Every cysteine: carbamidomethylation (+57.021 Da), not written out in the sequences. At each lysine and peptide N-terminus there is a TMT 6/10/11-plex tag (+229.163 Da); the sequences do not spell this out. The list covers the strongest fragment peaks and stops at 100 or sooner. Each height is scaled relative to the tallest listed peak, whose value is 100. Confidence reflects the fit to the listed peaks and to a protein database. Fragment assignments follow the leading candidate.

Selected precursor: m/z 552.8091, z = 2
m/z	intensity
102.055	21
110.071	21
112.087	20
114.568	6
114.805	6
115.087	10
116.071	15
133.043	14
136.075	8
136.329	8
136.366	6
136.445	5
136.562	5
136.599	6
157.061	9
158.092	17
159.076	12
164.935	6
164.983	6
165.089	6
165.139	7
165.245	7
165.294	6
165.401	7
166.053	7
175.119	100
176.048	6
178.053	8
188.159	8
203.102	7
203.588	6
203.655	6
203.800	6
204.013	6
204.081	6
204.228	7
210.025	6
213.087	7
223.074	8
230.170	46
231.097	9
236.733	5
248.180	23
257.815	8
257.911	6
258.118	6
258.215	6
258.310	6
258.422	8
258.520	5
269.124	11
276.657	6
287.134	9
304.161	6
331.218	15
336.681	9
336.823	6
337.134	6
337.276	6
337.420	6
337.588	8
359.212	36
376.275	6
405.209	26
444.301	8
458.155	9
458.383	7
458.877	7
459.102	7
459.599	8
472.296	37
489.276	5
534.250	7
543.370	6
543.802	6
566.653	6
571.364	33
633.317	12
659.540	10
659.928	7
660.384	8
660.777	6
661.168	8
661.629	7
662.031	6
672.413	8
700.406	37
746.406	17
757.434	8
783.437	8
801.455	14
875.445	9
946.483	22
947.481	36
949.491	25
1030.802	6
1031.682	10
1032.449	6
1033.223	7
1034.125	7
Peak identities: 175.119 y1 +R, 304.161 y2 +E, 405.209 y3 +T, 534.250 y4 +E, 633.317 y5 +V, 746.406 y6 +L, 359.212 b1 +E, 472.296 b2 +L, 571.364 b3 +V, 700.406 b4 +E, 801.455 b5 +T, 158.092 y1-NH3, 287.134 y2-NH3, 783.437 b5-H2O, 331.218 a1, 444.301 a2, 543.370 a3, 672.413 a4, 543.802 precursor-H2O^2, 102.055 imm. E, 112.087 imm. R-NH3, 230.170 tag ion
Proposed peptides: {"ELVETER": "uncertain", "EIVETER": "outside chance"}
Precursor neutral mass: 1103.604 Da

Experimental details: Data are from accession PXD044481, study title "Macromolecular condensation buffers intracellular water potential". In terms of species, the sample is from Mus musculus. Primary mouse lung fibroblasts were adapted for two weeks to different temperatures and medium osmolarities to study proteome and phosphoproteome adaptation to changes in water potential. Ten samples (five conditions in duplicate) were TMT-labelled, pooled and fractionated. The proteins had been digested by trypsin. Peptides were fragmented with HCD and the spectra were recorded on Q Exactive.